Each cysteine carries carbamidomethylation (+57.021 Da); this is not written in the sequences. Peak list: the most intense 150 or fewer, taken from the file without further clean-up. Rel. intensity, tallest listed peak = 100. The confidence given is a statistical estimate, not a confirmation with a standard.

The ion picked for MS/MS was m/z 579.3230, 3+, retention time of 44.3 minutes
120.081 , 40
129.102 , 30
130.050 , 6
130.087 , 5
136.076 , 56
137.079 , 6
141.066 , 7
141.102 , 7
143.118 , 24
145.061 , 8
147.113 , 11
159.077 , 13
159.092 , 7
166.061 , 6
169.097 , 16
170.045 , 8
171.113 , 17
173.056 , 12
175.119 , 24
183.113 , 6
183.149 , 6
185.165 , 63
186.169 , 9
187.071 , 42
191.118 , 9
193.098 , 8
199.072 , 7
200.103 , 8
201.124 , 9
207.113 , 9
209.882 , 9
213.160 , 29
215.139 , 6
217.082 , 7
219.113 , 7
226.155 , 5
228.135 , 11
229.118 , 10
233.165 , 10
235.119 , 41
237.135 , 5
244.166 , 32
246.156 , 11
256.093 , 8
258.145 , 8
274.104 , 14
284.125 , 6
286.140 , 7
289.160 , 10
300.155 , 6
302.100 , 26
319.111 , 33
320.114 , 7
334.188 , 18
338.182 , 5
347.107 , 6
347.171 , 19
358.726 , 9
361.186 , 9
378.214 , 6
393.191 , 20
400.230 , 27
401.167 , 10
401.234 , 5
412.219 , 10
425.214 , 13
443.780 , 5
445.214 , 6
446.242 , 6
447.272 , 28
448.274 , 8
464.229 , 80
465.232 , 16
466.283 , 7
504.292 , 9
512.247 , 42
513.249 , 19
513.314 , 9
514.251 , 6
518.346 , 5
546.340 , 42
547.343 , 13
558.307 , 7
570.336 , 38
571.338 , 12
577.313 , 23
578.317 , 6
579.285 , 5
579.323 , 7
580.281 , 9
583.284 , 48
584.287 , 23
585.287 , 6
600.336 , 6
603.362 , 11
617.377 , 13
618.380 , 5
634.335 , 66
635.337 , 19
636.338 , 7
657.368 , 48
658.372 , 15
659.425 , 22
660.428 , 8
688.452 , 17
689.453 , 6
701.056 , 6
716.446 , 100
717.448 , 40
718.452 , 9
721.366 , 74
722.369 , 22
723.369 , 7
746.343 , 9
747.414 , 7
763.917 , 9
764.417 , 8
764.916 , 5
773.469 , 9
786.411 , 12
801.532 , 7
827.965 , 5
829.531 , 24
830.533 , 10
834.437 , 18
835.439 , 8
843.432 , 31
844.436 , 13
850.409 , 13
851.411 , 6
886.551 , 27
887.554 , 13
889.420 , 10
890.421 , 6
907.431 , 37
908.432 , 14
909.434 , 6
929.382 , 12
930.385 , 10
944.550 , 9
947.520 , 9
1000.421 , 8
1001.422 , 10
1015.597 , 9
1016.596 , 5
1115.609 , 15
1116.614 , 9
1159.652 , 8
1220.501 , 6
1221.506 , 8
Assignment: PHVLVLGLGESGLAM(ox)AR (very high, 99%)
Mods: oxidation on M15
Formula: C76H130N22O22S
Monoisotopic mass: 1734.9451 Da
Precursor error: +1.2 ppm
Share of listed intensity explained: 52%
Cleavages seen: 15 of 16
Taxon: Cupriavidus necator
Neutral mass: 1734.947 Da
Order not fixed by the main ion series: P1-H2
Interpreted peaks: 716.446 [b7] | 464.229 [y4] | 721.366 [y7] | 634.335 [y6] | 657.368 [y7-CH4SO] | 546.340 [b5] | 235.119 [b2] | 717.448 [b7 isotope] | 570.336 [y6-CH4SO] | 907.431 [y9] | 843.432 [y9-CH4SO] | 447.272 [b4] | 400.230 [y4-CH4SO] | 886.551 [b9] | 829.531 [b8] | 175.119 [y1] | 577.313 [y5] | 722.369 [y7 isotope] | 659.425 [b6] | 393.191 [y3] | 635.337 [y6 isotope] | 334.188 [b3] | 688.452 [a7] | 465.232 [y4 isotope] | 658.372 [y7-CH4SO isotope] | 908.432 [y9 isotope] | 274.104 [internal GES] | 850.409 [y8] | 887.554 [b9 isotope] | 844.436 [y9-CH4SO isotope] | 547.343 [b5 isotope] | 786.411 [y8-CH4SO] | 571.338 [y6-CH4SO isotope] | 246.156 [y2] | 228.135 [internal GLG] | 289.160 [y5++] | 830.533 [b8 isotope] | 889.420 [y9-H2O] | 718.452 [b7 2nd isotope] | 513.314 [y5-CH4SO] | 361.186 [y7++] | 358.726 [b7++] | 1015.597 [b10] | 448.274 [b4 isotope] | 258.145 [internal SGL] | 256.093 [internal GES-H2O] | 1159.652 [b12] | 660.428 [b6 isotope] | 723.369 [y7 2nd isotope] | 801.532 [a8] | 636.338 [y6 2nd isotope] | 579.323 [precursor+++] | 689.453 [a7 isotope] | 851.411 [y8 isotope] | 445.214 [y9-H2O++] | 890.421 [y9-H2O isotope] | 909.434 [y9 2nd isotope] | 578.317 [y5 isotope] | 300.155 [internal LGE] | 401.234 [y4-CH4SO isotope] | 443.780 [b9++] | 518.346 [a5] | 1016.596 [b10 isotope]

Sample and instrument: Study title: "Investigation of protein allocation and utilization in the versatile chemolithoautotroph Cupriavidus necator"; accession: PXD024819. The sample was sourced from Cupriavidus necator H16. Experimental condition: strain: H16 (DSM 428); genome: GCA_000009285.2; material: whole cells; setting: chemostat steady state; medium: minimal medium, ammonium limitation (fructose carbon source); dilution rate: 0.25 per hour. Enzyme used for proteolysis: trypsin. Instrument: Q Exactive HF (fragmentation by HCD).